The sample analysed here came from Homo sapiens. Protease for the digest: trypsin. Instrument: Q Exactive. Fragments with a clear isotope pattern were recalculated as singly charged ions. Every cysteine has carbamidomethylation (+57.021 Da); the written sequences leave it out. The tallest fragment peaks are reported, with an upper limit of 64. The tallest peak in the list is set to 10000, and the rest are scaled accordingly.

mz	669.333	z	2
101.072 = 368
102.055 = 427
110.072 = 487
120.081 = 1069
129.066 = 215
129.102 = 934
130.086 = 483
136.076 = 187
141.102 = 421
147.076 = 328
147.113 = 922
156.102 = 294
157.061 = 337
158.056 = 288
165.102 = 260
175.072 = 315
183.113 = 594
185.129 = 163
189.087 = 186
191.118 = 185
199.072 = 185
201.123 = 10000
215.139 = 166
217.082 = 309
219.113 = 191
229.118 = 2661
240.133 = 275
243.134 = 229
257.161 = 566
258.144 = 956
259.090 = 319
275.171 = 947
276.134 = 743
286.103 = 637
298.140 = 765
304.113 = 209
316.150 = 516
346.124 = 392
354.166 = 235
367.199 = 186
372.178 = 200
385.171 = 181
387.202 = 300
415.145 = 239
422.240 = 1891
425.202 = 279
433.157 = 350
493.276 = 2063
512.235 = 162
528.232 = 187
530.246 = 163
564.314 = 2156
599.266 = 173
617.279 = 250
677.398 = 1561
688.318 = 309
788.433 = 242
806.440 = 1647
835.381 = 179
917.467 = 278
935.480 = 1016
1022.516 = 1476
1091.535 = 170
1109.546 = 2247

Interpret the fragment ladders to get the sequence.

A neutral mass of 1336.651 Da follows from the precursor at m/z 669.333 with charge 2+.

y series | from C-terminus | start H2O + H+ (19.018):
y1 147.113: +128.095 = K
y2 275.171: +128.058 = Q
y3 422.240: +147.069 = F
y4 493.276: +71.036 = A
y5 564.314: +71.038 = A
y6 677.398: +113.084 = L/I
y7 806.440: +129.042 = E
y8 935.480: +129.040 = E
y9 1022.516: +87.036 = S
y10 1109.546: +87.030 = S
Delta mass, final y ion to intact peptide (MH+): 228.11 = a gap that could be D + L/I, or E + V, or M + P

b series, read from the N-terminus, starting from a proton (1.007):
b2 229.118: +228.111 = a gap that could be D + L/I, or E + V, or M + P
b3 316.150: +87.032 = S

These steps get as far as {228.111}SSEELAAFQK, leaving the gaps open. L stands for leucine or isoleucine, which have the same mass.

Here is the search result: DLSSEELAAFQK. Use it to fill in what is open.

The gap of 228.111 is DL, calculated 228.111.
Calculated mass 1336.651 Da; observed 1336.651 Da.

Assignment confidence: secure, 99%
Fragment matches:
147.113	y1
275.171	y2
422.240	y3
493.276	y4
564.314	y5
677.398	y6
806.440	y7
935.480	y8
1022.516	y9
1109.546	y10
229.118	b2
316.150	b3
129.102	y1-H2O
130.086	y1-NH3
257.161	y2-H2O
258.144	y2-NH3
788.433	y7-H2O
917.467	y8-H2O
1091.535	y10-H2O
298.140	b3-H2O
385.171	b4-H2O
201.123	a2
147.076	int SS-CO
157.061	int SS-H2O
175.072	int SS
185.129	int LA
189.087	int SE-CO
191.118	int AF-CO
199.072	int SE-H2O
215.139	int EL-CO
217.082	int SE
219.113	int AF
243.134	int EL
259.090	int EE
276.134	int FQ
286.103	int SSE-H2O
304.113	int SSE
346.124	int SEE
354.166	int EEL-H2O
372.178	int EEL
433.157	int SSEE
101.072	immonium Q
102.055	immonium E
120.081	immonium F